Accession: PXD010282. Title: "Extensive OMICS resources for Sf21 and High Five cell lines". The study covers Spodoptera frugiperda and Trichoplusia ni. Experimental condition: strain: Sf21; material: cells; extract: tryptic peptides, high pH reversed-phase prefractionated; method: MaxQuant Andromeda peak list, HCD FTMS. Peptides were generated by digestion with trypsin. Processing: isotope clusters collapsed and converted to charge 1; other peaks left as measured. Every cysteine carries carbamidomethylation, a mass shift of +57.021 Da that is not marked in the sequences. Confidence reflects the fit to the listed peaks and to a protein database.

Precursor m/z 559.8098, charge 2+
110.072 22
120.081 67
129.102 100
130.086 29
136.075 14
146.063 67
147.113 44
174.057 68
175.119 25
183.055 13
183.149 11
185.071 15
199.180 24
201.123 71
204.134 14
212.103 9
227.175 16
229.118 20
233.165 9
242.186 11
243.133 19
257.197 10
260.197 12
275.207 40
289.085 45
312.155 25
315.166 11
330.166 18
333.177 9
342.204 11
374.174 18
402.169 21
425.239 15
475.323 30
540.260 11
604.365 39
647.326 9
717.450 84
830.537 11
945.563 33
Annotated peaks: 147.113 is y1 | 275.207 is y2 | 475.323 is y4 | 604.365 is y5 | 717.450 is y6 | 830.537 is y7 | 945.563 is y8 | 174.057 is b1 | 289.085 is b2 | 402.169 is b3 | 129.102 is y1-H2O | 130.086 is y1-NH3 | 257.197 is y2-H2O | 146.063 is a1 | 374.174 is a3 | 199.180 is int. II-CO | 201.123 is int. SI | 227.175 is int. II | 229.118 is int. DI | 242.186 is int. IK | 243.133 is int. IE | 312.155 is int. IES-H2O | 330.166 is int. IES | 342.204 is int. DII
Proposed sequence: [Acetyl]-MDIIESIKK
Estimated probability: 0.99
Also possible: -
Elemental formula: C49H87N11O16S; Theoretical neutral mass: 1117.6053 Da; Cleavages seen: 7 of 8; Observed mass: 1117.605 Da; Residues whose order the peaks leave open: S6-I7